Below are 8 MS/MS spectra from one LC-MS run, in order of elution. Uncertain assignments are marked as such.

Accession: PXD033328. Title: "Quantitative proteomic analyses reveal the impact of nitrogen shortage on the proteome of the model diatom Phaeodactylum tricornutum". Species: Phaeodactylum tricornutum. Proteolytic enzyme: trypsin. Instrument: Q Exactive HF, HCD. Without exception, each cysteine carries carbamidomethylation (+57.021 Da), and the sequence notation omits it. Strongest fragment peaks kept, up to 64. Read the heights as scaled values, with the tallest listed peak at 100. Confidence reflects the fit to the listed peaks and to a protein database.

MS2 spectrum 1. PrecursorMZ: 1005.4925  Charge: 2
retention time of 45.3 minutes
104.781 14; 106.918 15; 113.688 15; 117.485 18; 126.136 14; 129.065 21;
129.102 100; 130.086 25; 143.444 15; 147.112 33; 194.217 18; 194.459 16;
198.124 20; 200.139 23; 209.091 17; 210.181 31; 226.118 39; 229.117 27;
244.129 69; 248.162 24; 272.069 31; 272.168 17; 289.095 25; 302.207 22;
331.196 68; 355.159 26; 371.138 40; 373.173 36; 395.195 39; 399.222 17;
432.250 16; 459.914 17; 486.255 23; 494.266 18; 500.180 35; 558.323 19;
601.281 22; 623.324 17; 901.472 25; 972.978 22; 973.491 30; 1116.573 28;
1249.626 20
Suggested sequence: DKEIDEVSKDIDQVM[Oxidation]TK as its M+1 isotope - firm
Modifications: oxidation on M15 | Theoretical neutral mass: 2007.9671 Da | Backbone bonds with an ion: 8 of 16 | Precursor neutral mass: 2008.970 Da (M+1 peak)
Fragment ions: 129.102 y1-18, 130.086 y1-17, 147.112 y1, 226.118 b2-18, 244.129 b2, 248.162 y2, 331.196 y3-64, 355.159 b3-18, 373.173 b3, 395.195 y3, 486.255 b4, 494.266 y4, 558.323 y5-64, 601.281 b5

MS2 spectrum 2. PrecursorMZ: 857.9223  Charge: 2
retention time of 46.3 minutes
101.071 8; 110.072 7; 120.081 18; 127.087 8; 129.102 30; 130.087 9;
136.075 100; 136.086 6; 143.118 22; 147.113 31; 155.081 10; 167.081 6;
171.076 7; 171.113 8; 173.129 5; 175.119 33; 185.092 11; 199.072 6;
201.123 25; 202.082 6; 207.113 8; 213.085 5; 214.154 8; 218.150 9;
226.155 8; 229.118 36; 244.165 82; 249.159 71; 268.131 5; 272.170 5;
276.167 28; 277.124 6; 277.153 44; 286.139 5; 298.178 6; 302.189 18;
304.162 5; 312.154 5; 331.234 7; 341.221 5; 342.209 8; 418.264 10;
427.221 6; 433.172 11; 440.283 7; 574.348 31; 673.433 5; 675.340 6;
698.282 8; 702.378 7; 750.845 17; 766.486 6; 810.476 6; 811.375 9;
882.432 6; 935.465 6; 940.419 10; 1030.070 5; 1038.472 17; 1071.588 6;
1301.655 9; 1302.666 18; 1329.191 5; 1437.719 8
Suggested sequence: IYAGGSTEDM[Oxidation]VGSVLAK as its M+1 isotope - good
Modifications: oxidation on M10 | Theoretical neutral mass: 1712.8291 Da | Backbone bonds with an ion: 6 of 16 | Precursor neutral mass: 1713.830 Da (M+1 peak)
Fragment ions: 129.102 y1-18, 130.087 y1-17, 136.075 Imm-Y, 147.113 y1, 201.123 y2-17, 202.082 int. GGS, 218.150 y2, 249.159 a2, 277.153 b2, 331.234 y3, 574.348 y6, 673.433 y7

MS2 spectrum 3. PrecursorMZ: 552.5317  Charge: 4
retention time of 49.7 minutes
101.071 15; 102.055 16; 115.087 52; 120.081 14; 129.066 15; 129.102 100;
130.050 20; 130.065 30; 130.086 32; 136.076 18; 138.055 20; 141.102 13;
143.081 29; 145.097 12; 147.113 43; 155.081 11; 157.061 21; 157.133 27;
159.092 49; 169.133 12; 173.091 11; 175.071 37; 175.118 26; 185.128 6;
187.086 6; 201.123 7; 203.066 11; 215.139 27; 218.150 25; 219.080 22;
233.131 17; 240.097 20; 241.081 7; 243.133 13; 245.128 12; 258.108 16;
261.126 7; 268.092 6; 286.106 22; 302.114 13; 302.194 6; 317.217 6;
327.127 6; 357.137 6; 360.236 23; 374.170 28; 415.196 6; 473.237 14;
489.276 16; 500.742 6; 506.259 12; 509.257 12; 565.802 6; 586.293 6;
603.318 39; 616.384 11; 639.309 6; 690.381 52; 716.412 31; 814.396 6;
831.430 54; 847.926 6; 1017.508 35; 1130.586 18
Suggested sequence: AAIEQSEKDEWTKPFEVAK as its M+1 isotope - good
Modifications: none | Theoretical neutral mass: 2205.0954 Da | Backbone bonds with an ion: 5 of 18 | Precursor neutral mass: 2206.098 Da (M+1 peak)
Fragment ions: 101.071 Imm-Q, 102.055 Imm-E, 115.087 a2, 120.081 Imm-F, 129.102 y1-18, 130.086 y1-17, 143.081 b2, 147.113 y1, 159.092 Imm-W, 201.123 y2-17, 218.150 y2, 317.217 y3, 374.170 int. PFE, 473.237 int. QSEK, 690.381 y6

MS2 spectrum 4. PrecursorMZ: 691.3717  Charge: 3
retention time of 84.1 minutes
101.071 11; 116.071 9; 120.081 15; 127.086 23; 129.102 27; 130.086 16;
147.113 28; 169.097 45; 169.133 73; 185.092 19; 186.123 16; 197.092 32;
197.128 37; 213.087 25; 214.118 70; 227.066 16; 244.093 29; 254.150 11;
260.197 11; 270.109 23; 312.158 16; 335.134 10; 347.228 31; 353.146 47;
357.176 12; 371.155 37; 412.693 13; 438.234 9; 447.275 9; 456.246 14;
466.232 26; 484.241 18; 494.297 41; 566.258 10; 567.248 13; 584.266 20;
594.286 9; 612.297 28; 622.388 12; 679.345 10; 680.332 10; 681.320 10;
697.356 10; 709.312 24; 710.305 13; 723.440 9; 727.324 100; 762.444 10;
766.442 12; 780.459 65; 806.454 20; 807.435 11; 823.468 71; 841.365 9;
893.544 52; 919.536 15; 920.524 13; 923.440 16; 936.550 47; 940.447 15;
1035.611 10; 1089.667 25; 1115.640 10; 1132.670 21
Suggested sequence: unknown
Precursor neutral mass: 2071.093 Da

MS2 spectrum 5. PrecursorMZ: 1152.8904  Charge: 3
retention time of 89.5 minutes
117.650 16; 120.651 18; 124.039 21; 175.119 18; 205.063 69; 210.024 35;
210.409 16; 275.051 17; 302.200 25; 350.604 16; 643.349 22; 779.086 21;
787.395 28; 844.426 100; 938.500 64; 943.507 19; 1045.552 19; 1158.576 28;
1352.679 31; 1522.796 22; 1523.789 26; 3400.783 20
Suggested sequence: GM[Oxidation]VTGDSIVIPEHQWDSLDSLNTVGGSPIGNSR as its M+2 isotope - tentative
Precursor neutral mass: 3455.649 Da (M+2 peak)
Fragment ions: 175.119 y1, 205.063 b2, 643.349 y6, 787.395 y8, 844.426 y9, 1158.576 y12

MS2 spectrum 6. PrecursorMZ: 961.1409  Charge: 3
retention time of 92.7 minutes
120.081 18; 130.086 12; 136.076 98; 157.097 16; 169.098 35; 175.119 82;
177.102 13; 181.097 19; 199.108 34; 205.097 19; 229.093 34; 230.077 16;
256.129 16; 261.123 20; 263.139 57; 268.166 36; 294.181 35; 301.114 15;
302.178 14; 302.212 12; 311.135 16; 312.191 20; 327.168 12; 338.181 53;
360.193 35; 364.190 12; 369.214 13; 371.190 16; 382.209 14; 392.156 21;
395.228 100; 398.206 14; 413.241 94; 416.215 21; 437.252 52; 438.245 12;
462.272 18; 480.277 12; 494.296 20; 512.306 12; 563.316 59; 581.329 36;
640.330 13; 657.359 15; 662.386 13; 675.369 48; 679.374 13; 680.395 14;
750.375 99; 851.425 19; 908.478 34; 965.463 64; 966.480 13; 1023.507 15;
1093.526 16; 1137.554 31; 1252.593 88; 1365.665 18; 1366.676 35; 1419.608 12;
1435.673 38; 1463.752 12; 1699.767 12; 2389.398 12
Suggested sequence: GFLPSTGPLSPYVEPSSAQNTPESYVR as its M+1 isotope - good
Modifications: none | Theoretical neutral mass: 2879.3978 Da | Backbone bonds with an ion: 9 of 26 | Precursor neutral mass: 2880.401 Da (M+1 peak)
Fragment ions: 120.081 Imm-F, 136.076 Imm-Y, 175.119 y1, 177.102 a2, 205.097 b2, 256.129 int. TGP, 268.166 int. GPL, 327.168 y5^2+, 360.193 int. PYV, 369.214 int. TGPL, 395.228 int. PLSP, 437.252 y3, 657.359 int. PLSPYV, 750.375 y6, 851.425 y7, 965.463 y8, 1093.526 y9, 1435.673 y13

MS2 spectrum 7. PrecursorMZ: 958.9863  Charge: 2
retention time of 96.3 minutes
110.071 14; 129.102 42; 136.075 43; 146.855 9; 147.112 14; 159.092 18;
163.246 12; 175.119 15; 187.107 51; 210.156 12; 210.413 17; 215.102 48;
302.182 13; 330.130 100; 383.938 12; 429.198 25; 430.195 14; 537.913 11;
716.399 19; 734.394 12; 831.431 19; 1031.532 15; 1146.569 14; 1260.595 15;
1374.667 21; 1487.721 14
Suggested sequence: DVDVIDLDSIDVTNLNR as its M+1 isotope - firm
Modifications: none | Theoretical neutral mass: 1914.9535 Da | Backbone bonds with an ion: 9 of 16 | Precursor neutral mass: 1915.958 Da (M+1 peak)
Fragment ions: 175.119 y1, 187.107 a2, 215.102 b2, 330.130 b3, 429.198 b4, 430.195 int. DVTN, 716.399 y6, 831.431 y7, 1031.532 y9, 1146.569 y10, 1374.667 y12

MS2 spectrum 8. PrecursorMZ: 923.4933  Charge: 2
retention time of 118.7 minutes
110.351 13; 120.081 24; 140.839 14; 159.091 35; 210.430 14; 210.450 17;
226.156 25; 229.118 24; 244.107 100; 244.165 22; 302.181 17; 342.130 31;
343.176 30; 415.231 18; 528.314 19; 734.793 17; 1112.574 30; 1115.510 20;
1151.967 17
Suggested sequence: GWVELFPDEPAFVLPK as its M+2 isotope - tentative
Precursor neutral mass: 1844.972 Da (M+2 peak)
Fragment ions: 120.081 Imm-F, 159.091 Imm-W, 226.156 y2-18, 229.118 int. VE, 244.107 b2, 244.165 y2, 342.130 int. PDE, 343.176 b3, 415.231 int. PAFV, 528.314 int. PAFVL